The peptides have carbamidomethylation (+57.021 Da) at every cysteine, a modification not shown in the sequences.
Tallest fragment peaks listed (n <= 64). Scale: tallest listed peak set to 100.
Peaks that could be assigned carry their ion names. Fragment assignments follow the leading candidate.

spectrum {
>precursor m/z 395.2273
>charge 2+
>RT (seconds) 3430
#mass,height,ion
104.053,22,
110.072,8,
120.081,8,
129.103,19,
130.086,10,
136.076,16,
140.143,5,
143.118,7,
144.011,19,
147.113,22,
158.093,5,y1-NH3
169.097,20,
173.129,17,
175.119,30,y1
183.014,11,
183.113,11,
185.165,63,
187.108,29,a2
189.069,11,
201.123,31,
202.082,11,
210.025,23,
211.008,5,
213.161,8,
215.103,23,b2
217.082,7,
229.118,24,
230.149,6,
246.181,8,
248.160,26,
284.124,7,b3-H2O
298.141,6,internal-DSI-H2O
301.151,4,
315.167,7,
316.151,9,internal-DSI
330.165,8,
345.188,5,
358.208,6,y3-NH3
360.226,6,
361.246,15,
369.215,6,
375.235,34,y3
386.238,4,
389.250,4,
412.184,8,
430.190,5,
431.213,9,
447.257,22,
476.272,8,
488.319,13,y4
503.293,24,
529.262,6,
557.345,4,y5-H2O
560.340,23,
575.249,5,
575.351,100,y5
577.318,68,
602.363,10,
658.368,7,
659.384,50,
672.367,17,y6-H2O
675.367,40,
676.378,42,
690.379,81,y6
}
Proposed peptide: VDSISIR - confident
Molecular formula: C33H60N10O12; Monoisotopic mass: 788.4392 Da; Mass error: +1.0 ppm; Intensity explained: 31%; Bond coverage: 5 of 6; Species: Homo sapiens

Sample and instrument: The sample under study is from Homo sapiens. Recorded for this sample: strain: Huh7.5; material: hepatoma cells; treatment: transfected with eYFP-ATZ; extract: GFP-Trap pull-down of eYFP-ATZ. The proteins underwent trypsin digestion. The data were collected using HCD fragmentation.